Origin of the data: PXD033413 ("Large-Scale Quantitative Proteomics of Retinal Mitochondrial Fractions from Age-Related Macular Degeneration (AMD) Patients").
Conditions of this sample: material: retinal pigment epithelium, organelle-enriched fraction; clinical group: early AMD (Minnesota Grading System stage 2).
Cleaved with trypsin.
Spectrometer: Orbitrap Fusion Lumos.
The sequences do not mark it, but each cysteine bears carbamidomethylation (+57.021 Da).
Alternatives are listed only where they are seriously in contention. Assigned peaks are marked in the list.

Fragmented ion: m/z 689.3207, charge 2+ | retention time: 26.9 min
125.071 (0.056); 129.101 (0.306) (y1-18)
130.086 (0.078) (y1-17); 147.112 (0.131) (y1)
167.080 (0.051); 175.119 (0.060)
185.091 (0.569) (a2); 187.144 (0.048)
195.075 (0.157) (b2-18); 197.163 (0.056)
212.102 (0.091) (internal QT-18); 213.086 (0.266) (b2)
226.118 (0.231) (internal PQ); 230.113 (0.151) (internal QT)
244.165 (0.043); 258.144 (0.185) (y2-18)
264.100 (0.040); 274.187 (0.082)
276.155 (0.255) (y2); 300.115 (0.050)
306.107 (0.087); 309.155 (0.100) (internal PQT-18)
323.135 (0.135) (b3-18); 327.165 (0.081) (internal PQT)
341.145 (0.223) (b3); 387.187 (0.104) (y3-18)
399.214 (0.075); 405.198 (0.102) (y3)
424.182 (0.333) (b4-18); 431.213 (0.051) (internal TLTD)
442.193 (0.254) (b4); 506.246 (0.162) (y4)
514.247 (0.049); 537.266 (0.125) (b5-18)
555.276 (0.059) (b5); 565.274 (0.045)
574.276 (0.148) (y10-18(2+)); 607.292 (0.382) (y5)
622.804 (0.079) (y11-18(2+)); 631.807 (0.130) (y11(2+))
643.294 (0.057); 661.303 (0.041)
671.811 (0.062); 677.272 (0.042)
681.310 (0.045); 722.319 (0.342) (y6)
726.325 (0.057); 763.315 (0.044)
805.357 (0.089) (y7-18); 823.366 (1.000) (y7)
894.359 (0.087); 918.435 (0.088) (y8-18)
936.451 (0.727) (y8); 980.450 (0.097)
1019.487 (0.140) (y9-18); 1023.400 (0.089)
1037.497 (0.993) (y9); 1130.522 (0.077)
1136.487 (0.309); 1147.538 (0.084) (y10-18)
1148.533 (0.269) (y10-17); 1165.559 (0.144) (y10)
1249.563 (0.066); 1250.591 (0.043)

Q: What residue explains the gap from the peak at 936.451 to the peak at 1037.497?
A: The spacing of 101.046 matches threonine (T), whose residue mass is 101.048.

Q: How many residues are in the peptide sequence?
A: 12 residues.

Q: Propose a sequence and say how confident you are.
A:
* DPQTLTDTTEEK - almost certain, 99%

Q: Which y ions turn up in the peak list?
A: y1, y2, y3, y4, y5, y6, y7, y8, y9, y10 and y11.

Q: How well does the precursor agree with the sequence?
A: From the calculated m/z, 689.3226, an error of -2.8 ppm follows.

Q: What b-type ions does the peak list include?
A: b2, b3, b4 and b5.

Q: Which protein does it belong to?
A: Rab effector MyRIP (MYRIP, Q8NFW9), residues 571 to 582.